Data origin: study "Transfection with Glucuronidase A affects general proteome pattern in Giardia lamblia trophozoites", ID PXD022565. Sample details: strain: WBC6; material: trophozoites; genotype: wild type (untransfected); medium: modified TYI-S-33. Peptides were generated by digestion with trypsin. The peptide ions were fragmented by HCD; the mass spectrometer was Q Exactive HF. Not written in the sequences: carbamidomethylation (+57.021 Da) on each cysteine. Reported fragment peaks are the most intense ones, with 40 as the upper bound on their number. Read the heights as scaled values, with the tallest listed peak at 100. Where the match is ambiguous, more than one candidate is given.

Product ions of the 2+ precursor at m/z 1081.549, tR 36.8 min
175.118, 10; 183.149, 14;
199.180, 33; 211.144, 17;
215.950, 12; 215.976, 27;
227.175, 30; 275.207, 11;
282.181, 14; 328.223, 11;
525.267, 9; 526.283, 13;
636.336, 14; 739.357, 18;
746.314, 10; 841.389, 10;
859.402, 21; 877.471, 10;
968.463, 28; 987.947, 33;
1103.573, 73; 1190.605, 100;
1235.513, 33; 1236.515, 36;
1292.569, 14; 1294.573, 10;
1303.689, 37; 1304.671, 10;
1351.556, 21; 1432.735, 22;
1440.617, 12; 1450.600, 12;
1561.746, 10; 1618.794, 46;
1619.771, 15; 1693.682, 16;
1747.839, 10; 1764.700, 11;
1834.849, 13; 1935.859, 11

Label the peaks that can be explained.
y2 +KK = 275.207; y5 +TEM = 636.336; y7 +QL = 877.471; y9 +PE = 1103.573; y10 +S = 1190.605; y11 +I = 1303.689; y12 +E = 1432.735; y14 +GE = 1618.794; y15 +E = 1747.839; y17^2 +TS = 968.463; b2 +LI = 227.175; b3 +T = 328.223; b8 = 859.402; b5-18 = 526.283; b8-18 = 841.389; a2 = 199.180

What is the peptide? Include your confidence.
LITSEGEEISPEQLTEMKK, 99%

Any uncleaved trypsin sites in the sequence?
The peptide has 1, after K18.

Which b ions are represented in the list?
b2, b3 and b8.

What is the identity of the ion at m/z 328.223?
m/z 328.223 is assigned as b3, that is, the first 3 residues (LIT), charge 1+.